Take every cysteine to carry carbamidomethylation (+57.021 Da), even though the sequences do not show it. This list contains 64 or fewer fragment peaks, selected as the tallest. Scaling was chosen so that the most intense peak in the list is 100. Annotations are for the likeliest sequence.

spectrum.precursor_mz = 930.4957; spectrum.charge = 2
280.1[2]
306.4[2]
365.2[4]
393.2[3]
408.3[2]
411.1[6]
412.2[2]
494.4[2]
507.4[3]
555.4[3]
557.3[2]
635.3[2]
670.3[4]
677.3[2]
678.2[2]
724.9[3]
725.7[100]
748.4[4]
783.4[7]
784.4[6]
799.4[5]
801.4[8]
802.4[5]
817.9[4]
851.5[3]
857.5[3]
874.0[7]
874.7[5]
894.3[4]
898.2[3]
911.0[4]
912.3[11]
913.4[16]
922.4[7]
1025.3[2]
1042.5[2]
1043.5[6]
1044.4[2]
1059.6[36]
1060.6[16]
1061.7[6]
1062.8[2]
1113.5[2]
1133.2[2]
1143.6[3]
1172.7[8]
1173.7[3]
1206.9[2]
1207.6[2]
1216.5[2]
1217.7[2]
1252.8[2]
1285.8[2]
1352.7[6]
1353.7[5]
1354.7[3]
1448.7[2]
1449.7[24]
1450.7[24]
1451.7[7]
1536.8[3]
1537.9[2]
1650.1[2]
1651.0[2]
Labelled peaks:
365.2 y3 +PSR(+6.02)
494.4 y4 +E
799.4 y7 +SAF
1352.7 y12
1449.7 y13 +P
725.7 y13^2
1536.8 y14 +S
874.0 y16^2 +PL
411.1 b4
393.2 b4-H2O
412.2 b4 isotope
1353.7 y12 isotope
1450.7 y13 isotope
1537.9 y14 isotope
Interpretation: LPLSPPLVEDSAFEPSR(+6.02)
Confidence in the match: confident, 99%
PTMs: a heavy SILAC label on R17; Chemical formula: C78[13C]6H132N20O27; Theoretical neutral mass: 1858.9772 Da; Precursor error: -0.2 ppm; Cleavages seen: 7 of 16; Neutral mass: 1858.977 Da; Residues the ladder does not order: P2-L3, P6-D10, S11-F13, P15-R17

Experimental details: The sample was sourced from Homo sapiens. Sample conditions: strain: Flp-In T-REx 293; material: cells; time: 3 h induction. The proteins were cleaved with trypsin. Recorded on LTQ Orbitrap Elite. The fragment scans are low resolution (about ±0.5 m/z).